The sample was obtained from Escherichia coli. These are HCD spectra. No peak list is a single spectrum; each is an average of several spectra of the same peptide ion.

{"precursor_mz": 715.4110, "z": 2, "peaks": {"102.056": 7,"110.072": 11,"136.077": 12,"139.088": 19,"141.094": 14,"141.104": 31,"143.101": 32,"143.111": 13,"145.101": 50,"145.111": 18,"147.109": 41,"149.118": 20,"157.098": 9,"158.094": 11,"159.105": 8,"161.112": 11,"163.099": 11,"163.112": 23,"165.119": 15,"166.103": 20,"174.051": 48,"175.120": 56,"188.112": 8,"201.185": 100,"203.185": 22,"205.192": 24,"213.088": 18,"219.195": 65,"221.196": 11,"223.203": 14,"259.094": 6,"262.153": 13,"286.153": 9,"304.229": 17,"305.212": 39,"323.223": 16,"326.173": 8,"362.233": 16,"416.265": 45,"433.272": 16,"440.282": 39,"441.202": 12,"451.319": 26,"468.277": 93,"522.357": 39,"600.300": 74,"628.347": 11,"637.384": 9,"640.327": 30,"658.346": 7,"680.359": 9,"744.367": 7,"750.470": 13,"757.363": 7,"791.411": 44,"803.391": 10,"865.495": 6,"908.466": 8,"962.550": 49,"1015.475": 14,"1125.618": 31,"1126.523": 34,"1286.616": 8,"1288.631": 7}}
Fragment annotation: y1+ (451.319) | y2+ (522.357) | y3+ (637.384) | y4+ (750.470) | y5+ (865.495) | y6+ (962.550) | b1+ (468.277) | b3+ (680.359) | b5+ (908.466) | a1+ (440.282) | internal-PDL (326.173) | internal-PDLD (441.202) | imm. Y (136.077) | intact tag (305.212)
Likeliest peptide: [iTRAQ8plex]-YPDLDAK[iTRAQ8plex]
Probability correct: 99%
Calculated monoisotopic mass: 1428.8074 Da; Matched intensity: 24%; Bond coverage: 6 of 6; Protein: Aspartate--ammonia ligase (asnA, P00963); Residues: 177-183; Protein's organism: Escherichia coli; Residues whose order the peaks leave open: none